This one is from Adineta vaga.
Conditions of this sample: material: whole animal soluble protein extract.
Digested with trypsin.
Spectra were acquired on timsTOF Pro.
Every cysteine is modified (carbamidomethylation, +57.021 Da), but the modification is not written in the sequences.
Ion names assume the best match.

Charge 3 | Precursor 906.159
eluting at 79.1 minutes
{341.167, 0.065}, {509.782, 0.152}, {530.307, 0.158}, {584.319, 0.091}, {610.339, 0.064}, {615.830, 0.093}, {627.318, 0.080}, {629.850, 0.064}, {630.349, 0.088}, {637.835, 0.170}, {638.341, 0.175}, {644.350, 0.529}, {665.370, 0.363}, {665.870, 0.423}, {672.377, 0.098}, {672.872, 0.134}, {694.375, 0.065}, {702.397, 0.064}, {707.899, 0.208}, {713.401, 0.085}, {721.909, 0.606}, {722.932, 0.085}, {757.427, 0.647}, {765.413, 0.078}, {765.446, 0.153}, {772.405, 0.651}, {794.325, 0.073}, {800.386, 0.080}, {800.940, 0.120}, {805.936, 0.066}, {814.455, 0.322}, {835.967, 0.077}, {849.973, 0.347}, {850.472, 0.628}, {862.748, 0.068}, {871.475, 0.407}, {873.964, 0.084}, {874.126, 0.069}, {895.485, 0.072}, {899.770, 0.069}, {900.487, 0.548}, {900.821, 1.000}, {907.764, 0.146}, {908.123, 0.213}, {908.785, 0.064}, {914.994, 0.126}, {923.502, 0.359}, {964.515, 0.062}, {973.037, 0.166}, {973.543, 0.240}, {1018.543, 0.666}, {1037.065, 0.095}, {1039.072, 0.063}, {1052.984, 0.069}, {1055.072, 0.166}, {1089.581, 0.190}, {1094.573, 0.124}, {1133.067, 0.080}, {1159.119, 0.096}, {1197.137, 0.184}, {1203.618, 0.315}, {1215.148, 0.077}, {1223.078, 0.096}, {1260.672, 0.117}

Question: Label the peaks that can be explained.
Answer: 509.782 [y8++] | 530.307 [y4+] | 627.318 [y5-NH3+] | 629.850 [b12++] | 630.349 [b12++ M+1] | 637.835 [y11++] | 638.341 [y11++ M+1] | 644.350 [y5+] | 665.370 [b13++] | 665.870 [b13++ M+1] | 694.375 [y12++] | 713.401 [b14-NH3++] | 721.909 [b14++] | 757.427 [b15++] | 765.446 [b7+] | 772.405 [y6+] | 805.936 [b16-NH3++] | 814.455 [b16++] | 849.973 [b17++] | 850.472 [b17++ M+1] | 871.475 [y7+] | 900.487 [parent-NH3+++] | 900.821 [parent-NH3+++ M+1] | 914.994 [b18-NH3++] | 923.502 [b18++] | 964.515 [b19-NH3++] | 973.037 [b19++] | 973.543 [b19++ M+1] | 1018.543 [y8+] | 1037.065 [b20++] | 1089.581 [y9+] | 1203.618 [y10+] | 1215.148 [b23++] | 1260.672 [y23++]

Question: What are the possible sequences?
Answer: VPQNGIRPPGIEALANAFVQNQNLR (99%)

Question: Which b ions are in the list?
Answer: b7, b12, b13, b14, b15, b16, b17, b18, b19, b20 and b23.

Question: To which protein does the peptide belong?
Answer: PI-PLC Y-box domain-containing protein (JYZ213_LOCUS31629, A0A815CUB0, Adineta steineri), residues 205 to 229; it is shared, with other genes numbering 1.

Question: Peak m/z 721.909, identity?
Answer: m/z 721.909 corresponds to b14++, i.e. the first 14 residues (VPQNGIRPPGIEAL), charge 2+.